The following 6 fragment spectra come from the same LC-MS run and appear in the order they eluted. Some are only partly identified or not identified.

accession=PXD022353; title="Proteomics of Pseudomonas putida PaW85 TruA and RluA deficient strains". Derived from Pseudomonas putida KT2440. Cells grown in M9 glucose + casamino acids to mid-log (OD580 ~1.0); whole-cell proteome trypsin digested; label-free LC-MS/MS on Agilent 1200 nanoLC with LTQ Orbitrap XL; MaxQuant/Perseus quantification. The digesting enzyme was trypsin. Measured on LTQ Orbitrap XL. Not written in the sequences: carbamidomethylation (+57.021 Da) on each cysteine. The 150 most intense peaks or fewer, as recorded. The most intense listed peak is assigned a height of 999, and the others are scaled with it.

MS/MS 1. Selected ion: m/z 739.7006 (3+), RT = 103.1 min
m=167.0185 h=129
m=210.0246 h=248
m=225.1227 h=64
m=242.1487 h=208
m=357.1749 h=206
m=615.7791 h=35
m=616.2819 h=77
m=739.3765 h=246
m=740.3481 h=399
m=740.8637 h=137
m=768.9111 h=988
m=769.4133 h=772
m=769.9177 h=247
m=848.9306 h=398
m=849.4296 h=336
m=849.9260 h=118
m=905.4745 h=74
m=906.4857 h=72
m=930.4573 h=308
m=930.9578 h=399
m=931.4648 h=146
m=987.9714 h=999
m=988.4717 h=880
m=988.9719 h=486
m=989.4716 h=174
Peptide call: IQDYCPNGLQVEGRPQVSR picked at isotope +1 - 60%
Labelled peaks: 768.9111 = y14++; 848.9306 = y15++; 930.4573 = y16++; 987.9714 = y17++; 242.1487 = b2; 357.1749 = b3; 225.1227 = b2-NH3; 769.4133 = y14++ iso1; 769.9177 = y14++ iso2; 849.4296 = y15++ iso1; 849.9260 = y15++ iso2; 930.9578 = y16++ iso1; 931.4648 = y16++ iso2; 988.4717 = y17++ iso1; 988.9719 = y17++ iso2; 989.4716 = y17++ iso3

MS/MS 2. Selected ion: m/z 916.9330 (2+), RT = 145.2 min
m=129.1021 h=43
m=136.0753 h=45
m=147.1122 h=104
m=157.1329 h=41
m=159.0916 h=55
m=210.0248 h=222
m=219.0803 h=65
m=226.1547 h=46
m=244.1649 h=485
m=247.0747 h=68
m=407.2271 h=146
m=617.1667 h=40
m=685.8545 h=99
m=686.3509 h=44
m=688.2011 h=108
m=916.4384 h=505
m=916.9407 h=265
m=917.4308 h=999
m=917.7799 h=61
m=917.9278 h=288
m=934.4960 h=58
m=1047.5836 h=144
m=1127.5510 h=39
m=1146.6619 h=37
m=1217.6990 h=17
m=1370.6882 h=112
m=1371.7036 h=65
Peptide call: DMTNPAEKFEYVYPK picked at isotope +1 - 90%
Elemental formula: C84H122N18O26S | Theoretical neutral mass: 1830.8498 Da | Backbone bonds with an ion: 5 of 14 | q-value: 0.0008 | Protein match: Acetolactate synthase (ilvI, Q88DY8) | Protein positions: 164-178
Labelled peaks: 147.1122 = y1; 244.1649 = y2; 407.2271 = y3; 1370.6882 = y11; 685.8545 = y11++; 247.0747 = b2; 129.1021 = y1-H2O; 226.1547 = y2-H2O; 219.0803 = a2; 136.0753 = imm(Y); 686.3509 = y11++ iso1

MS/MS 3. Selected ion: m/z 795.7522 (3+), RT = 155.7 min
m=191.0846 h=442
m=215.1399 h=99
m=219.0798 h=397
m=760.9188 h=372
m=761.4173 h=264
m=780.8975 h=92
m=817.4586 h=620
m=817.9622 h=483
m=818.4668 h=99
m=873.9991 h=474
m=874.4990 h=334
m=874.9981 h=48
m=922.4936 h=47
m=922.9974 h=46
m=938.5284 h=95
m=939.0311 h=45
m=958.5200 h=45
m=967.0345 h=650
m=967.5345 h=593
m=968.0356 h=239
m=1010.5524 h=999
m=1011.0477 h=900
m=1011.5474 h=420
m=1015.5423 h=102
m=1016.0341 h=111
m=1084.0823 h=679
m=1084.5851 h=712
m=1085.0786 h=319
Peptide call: AM[+15.9949]FSGEIINASEGRPVLHTALR - 65%; or SMFSGEIINASEGRPVLHTALR - 25%
The evidence is split between these peptides.
Labelled peaks (best match): 760.9188 = y14++; 817.4586 = y15++; 873.9991 = y16++; 938.5284 = y17++; 967.0345 = y18++; 1010.5524 = y19++; 1084.0823 = y20++; 219.0798 = b2; 958.5200 = y18-NH3++; 191.0846 = a2; 761.4173 = y14++ iso1; 817.9622 = y15++ iso1; 818.4668 = y15++ iso2; 874.4990 = y16++ iso1; 874.9981 = y16++ iso2; 939.0311 = y17++ iso1; 967.5345 = y18++ iso1; 968.0356 = y18++ iso2; 1011.0477 = y19++ iso1; 1011.5474 = y19++ iso2; 1084.5851 = y20++ iso1; 1085.0786 = y20++ iso2

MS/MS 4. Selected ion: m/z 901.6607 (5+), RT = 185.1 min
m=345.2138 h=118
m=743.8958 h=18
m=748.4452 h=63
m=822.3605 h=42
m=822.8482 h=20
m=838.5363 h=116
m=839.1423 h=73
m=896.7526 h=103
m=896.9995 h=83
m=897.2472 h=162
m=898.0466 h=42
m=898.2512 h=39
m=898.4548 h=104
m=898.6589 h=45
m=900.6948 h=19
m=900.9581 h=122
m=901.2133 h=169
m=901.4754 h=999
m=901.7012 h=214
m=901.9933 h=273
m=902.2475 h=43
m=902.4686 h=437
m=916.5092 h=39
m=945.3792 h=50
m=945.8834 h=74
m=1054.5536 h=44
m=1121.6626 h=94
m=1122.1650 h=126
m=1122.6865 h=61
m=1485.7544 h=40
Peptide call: WNYQFTHHDLWDMDVGSQPTLVHLKTDDGVKPAIIVPTK picked at isotope +2 - 45%; or WN[+0.9840]YQFTHHDLWDMDVGSQPTLVHLKTDDGVKPAIIVPTK picked at isotope +1 - 10%
Either deamidation, or the instrument picked a heavier isotope.
Labelled peaks (best match): 345.2138 = y3; 838.5363 = y8; 1121.6626 = y21++; 822.3605 = b12++; 945.3792 = b14++; 945.8834 = b14++ iso1; 1122.1650 = y21++ iso1

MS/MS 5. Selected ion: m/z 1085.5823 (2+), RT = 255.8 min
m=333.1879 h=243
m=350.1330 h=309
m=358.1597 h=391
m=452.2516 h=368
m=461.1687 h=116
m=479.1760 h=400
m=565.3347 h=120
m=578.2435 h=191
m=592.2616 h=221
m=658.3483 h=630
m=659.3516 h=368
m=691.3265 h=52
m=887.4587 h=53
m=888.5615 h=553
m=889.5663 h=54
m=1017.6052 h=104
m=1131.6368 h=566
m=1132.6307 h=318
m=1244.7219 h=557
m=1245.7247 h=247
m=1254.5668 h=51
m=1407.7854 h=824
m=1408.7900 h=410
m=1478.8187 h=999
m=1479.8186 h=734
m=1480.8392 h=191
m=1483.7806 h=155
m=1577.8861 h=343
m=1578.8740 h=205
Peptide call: IEDYAVAYLNEPLLLSFAK picked at isotope +1 - 99%
Elemental formula: C103H157N21O30 | Theoretical neutral mass: 2168.1405 Da | Backbone bonds with an ion: 10 of 18 | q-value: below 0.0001 | Protein match: NAD-specific glutamate dehydrogenase (gdhB, Q88L55) | Protein positions: 277-295
Labelled peaks: 452.2516 = y4; 565.3347 = y5; 888.5615 = y8; 1017.6052 = y9; 1131.6368 = y10; 1244.7219 = y11; 1407.7854 = y12; 1478.8187 = y13; 1577.8861 = y14; 358.1597 = b3; 592.2616 = b5; 691.3265 = b6; 350.1330 = int DYA; 479.1760 = int EDYA; 889.5663 = y8 iso1; 1132.6307 = y10 iso1; 1245.7247 = y11 iso1; 1408.7900 = y12 iso1; 1479.8186 = y13 iso1

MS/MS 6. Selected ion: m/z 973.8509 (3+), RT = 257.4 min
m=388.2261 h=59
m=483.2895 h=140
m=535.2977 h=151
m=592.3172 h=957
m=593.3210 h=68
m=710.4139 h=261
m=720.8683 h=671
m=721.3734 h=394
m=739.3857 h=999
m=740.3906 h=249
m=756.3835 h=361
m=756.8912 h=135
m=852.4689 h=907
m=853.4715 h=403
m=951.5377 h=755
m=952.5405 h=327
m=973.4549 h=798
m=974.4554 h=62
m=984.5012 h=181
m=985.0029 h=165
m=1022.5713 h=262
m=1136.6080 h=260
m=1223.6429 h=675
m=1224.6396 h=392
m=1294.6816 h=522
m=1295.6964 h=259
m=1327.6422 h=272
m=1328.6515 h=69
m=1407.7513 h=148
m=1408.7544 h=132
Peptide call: VIGGGVGGITESDANLALASNAVLFGFNVR picked at isotope +1 - 45%; or VVAGGVGGITESDANLALASNAVLFGFNVR picked at isotope +1 - 45%
The evidence is split between these peptides.
Labelled peaks (best match): 388.2261 = y3; 535.2977 = y4; 592.3172 = y5; 739.3857 = y6; 852.4689 = y7; 951.5377 = y8; 1022.5713 = y9; 1136.6080 = y10; 1223.6429 = y11; 1294.6816 = y12; 1407.7513 = y13; 483.2895 = b6; 710.4139 = b9; 1327.6422 = b15; 593.3210 = y5 iso1; 740.3906 = y6 iso1; 853.4715 = y7 iso1; 952.5405 = y8 iso1; 1224.6396 = y11 iso1; 1328.6515 = b15 iso1; 1408.7544 = y13 iso1